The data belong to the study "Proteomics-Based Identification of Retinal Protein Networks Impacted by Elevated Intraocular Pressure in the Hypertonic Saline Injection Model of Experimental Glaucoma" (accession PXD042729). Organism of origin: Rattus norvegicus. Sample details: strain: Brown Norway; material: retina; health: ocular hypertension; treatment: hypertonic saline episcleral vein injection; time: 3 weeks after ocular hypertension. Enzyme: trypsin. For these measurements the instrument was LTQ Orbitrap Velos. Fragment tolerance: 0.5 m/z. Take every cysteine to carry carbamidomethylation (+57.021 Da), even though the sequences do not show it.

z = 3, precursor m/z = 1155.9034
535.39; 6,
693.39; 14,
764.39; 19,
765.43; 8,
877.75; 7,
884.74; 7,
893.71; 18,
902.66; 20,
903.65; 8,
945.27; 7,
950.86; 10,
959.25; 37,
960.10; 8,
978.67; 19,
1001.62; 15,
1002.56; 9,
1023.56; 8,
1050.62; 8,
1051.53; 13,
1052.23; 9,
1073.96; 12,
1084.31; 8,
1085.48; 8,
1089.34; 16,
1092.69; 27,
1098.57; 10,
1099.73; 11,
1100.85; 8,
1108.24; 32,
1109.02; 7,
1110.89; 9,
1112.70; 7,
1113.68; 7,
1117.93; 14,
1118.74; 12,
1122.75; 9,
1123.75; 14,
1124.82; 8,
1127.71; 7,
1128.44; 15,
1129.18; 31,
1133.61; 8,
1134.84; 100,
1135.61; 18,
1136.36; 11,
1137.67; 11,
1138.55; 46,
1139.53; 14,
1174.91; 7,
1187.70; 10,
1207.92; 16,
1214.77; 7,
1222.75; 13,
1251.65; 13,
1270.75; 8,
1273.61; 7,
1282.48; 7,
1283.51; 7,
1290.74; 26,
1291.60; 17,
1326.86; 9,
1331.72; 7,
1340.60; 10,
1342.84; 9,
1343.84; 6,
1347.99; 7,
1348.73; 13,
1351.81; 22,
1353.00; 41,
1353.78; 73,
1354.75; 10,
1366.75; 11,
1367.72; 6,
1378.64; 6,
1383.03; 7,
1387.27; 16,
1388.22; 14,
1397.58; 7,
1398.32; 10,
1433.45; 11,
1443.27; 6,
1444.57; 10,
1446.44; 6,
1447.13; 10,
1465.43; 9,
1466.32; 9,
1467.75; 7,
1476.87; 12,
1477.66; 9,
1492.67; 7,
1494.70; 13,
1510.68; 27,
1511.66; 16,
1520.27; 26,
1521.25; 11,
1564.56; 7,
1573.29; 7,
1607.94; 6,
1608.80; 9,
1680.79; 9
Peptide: EALLSSAVDHGSDEVKFWQDLM[Oxidation]NIAGTTLSSK, 0.99
PTMs: oxidation on M22
Elemental formula: C150H237N39O53S
Theoretical neutral mass: 3464.6770 Da
Intensity explained: 36%
Backbone bonds with an ion: 18 of 31
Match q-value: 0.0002
Protein: T-complex protein 1 subunit beta (Cct2, Q5XIM9)
Location: 139-170
Precursor neutral mass: 3464.688 Da
Stretches of unproven order: E1-L4, G11-D13, E14-V15, K16-F17, M22-I24, G26-T27, T28-L29, S30-K32
Fragment ions: 535.39 = y(5), 693.39 = y(7), 764.39 = y(8), 1138.55 = y(11), 1251.65 = y(12), 1366.75 = y(13), 1494.70 = y(14), 1680.79 = y(15), 978.67 = y(17)++, 1092.69 = y(19)++, 1290.74 = y(23)++, 1347.99 = y(24)++, 1397.58 = y(25)++, 1433.45 = y(26)++, 1476.87 = y(27)++, 1520.27 = y(28)++, 1023.56 = b(10), 1282.48 = b(13), 1510.68 = b(15), 893.71 = b(17)++, 1050.62 = b(19)++, 1108.24 = b(20)++, 1351.81 = b(24)++, 1387.27 = b(25)++, 1466.32 = b(27)++, 1573.29 = b(29)++, 1467.75 = y(27)-H2O++, 1492.67 = b(15)-H2O, 1342.84 = b(24)-H2O++, 1607.94 = b(30)-H2O++, 765.43 = y(8) M+1, 1139.53 = y(11) M+1, 1283.51 = b(13) M+1, 1367.72 = y(13) M+1, 1511.66 = b(15) M+1